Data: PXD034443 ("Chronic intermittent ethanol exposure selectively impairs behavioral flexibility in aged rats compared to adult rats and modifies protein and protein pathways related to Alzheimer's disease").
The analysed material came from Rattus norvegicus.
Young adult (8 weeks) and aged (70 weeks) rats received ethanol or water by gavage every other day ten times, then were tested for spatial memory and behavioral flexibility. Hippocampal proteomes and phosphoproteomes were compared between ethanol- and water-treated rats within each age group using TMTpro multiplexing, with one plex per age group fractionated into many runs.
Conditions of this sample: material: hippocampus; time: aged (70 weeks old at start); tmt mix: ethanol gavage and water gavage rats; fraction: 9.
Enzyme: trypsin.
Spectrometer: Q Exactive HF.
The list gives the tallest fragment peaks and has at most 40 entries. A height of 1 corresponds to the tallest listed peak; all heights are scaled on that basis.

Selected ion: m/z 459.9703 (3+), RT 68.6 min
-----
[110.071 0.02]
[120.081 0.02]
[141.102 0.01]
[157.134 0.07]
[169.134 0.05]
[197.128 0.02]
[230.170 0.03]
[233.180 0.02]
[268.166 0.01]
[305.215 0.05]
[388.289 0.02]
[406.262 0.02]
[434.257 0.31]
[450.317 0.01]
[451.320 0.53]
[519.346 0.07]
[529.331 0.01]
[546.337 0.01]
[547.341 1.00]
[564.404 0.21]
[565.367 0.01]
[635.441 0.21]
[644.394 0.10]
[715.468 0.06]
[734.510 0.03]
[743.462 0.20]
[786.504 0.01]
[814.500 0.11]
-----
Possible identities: {"(+304.21)-ELPVAIK(+304.21)": "very likely, 85%", "(+304.21)-EIPVAIK(+304.21)": "long shot, 10%"}
The I/L forms fit the peaks equally well.
Formula: C52[13C]14H114N10[15N]4O16 | Calculated monoisotopic mass: 1376.8888 Da | Matched intensity: 93% | Cleavages seen: 6 of 6
Assigned peaks, taking the likeliest candidate: 451.32 y1 +K(+304.21); 564.40 y2 +I; 635.44 y3 +A; 734.51 y4 +V; 434.26 b1 +(+304.21)-E; 547.34 b2 +L; 644.39 b3 +P; 743.46 b4 +V; 814.50 b5 +A; 529.33 b2-H2O; 406.26 a1; 519.35 a2; 715.47 a4; 786.50 a5; 169.13 PV-CO internal; 197.13 PV internal; 268.17 PVA internal; 305.22 cleaved tag